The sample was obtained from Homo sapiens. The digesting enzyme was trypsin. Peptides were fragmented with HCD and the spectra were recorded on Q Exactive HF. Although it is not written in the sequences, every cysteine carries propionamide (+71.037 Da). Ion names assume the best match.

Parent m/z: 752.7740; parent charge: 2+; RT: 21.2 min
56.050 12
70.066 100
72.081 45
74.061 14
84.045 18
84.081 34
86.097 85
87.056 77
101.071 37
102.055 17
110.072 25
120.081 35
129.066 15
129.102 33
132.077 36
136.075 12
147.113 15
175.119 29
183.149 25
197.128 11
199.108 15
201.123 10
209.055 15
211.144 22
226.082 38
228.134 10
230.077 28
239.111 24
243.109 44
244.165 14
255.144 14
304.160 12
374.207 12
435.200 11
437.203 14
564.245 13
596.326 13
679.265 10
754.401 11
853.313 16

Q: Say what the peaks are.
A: 84.05 = Imm-E-H2O; 87.06 = Imm-N; 101.07 = a_2; 102.06 = Imm-E; 120.08 = Imm-F; 129.07 = b_2; 175.12 = y_1; 226.08 = b_3-NH3; 243.11 = b_3; 304.16 = y_2; 435.20 = y_3; 564.25 = y_4; 679.27 = y_5; 853.31 = y_6

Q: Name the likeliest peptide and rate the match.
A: GANDFM(ox)CDEMER (prob. 0.99)

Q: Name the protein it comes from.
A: T-complex protein 1 subunit alpha (TCP1, P17987), residues 379 to 390.

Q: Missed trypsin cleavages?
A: Missed cleavages: none.

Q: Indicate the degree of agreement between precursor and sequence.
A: The calculated m/z is 752.7787, so the error is -6.2 ppm.

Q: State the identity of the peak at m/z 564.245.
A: mz=564.245; ion=y_4; description=the last 4 residues (EMER), charge 1+